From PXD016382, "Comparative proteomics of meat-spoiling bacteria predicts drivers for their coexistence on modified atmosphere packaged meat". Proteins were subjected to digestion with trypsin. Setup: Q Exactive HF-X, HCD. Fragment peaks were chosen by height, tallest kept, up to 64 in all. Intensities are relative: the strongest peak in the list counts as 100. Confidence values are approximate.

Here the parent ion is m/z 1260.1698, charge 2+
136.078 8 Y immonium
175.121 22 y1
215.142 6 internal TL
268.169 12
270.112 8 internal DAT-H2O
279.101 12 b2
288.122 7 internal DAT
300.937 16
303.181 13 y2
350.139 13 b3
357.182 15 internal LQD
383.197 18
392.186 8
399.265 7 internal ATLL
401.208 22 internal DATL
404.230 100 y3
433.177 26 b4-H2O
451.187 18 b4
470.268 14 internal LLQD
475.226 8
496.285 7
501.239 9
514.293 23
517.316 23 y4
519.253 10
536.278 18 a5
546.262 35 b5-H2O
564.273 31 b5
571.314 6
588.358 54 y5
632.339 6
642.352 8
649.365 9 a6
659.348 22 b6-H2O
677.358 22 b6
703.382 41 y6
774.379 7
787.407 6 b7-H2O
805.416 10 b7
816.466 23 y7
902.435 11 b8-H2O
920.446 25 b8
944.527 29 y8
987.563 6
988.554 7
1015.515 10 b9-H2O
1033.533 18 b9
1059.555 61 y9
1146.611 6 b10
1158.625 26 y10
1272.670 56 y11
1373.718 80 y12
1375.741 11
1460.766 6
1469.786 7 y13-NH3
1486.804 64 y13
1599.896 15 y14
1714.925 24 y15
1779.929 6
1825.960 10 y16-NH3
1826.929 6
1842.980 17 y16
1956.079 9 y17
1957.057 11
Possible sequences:
- YDATLLQDILTNVDQLDAITQR, 0.99
Modifications: none
Calculated monoisotopic mass: 2518.2915 Da
Precursor error: +13.3 ppm
Cleavages seen: 20 of 21
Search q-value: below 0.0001